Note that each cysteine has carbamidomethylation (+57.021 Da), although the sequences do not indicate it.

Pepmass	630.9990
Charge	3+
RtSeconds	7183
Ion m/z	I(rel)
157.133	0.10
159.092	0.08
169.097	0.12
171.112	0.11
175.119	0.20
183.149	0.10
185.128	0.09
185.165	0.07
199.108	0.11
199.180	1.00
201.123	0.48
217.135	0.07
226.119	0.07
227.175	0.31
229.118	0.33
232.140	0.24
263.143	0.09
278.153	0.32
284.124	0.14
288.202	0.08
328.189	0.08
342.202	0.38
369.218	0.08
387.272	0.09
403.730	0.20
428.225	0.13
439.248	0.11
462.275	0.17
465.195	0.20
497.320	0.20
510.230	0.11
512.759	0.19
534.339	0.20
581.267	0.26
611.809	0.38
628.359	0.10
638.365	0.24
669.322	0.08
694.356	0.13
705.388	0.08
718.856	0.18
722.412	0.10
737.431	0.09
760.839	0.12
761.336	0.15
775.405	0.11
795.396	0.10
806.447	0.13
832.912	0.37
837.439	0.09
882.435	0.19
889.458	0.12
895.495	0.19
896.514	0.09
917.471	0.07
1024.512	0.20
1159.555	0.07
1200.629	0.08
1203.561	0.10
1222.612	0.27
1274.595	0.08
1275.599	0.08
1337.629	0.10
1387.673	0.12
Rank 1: unassigned
Neutral mass: 1889.975 Da

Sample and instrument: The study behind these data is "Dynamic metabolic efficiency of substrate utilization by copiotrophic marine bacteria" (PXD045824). Organisms in this study: Alteromonas macleodii and Ruegeria pomeroyi DSS-3. The sample: strain: DSS-3; material: cells; medium: acetate. Digested with trypsin. Acquisition was done on Orbitrap Fusion.